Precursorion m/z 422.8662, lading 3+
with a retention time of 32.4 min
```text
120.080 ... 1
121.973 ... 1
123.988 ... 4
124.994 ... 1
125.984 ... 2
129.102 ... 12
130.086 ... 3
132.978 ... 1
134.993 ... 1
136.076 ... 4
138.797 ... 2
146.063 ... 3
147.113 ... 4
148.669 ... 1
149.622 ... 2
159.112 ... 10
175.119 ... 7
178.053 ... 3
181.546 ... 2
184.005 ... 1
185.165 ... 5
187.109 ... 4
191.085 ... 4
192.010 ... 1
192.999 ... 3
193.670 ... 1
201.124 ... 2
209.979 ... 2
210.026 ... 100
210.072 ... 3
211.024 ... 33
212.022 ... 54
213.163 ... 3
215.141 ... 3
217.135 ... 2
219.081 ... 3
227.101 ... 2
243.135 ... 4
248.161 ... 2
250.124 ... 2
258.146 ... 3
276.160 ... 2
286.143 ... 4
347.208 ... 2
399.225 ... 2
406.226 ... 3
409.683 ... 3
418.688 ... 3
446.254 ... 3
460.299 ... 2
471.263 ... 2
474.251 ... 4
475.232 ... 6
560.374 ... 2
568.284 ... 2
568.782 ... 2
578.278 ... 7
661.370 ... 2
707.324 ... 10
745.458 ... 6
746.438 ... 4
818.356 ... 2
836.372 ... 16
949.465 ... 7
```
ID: MSVIEEGDCKR, probability 99%
PTMs: none
Precursor mass error: +1.9 ppm
Bond coverage: 8 of 10
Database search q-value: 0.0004
Protein: Glycogen phosphorylase, brain form (PYGB, P11216)
Protein positions: 429-439
Organism: Homo sapiens
Observed mass: 1265.577 Da
Order not fixed by the main ion series: G7-D8, C9-K10
Peak labels: 175.119 = y1+ | 191.085 = a2+ | 219.081 = b2+ | 406.226 = y3+ | 409.683 = y7-H2O++ | 418.688 = y7++ | 475.232 = y8++ | 568.284 = y10++ | 568.782 = y10++ isotope | 578.278 = y5+ | 707.324 = y6+ | 818.356 = y7-H2O+ | 836.372 = y7+ | 949.465 = y8+

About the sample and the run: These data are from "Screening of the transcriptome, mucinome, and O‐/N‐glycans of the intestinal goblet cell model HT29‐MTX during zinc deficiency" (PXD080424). Sample source (organism): Homo sapiens. The digestion used trypsin. Acquired on Orbitrap Eclipse with HCD.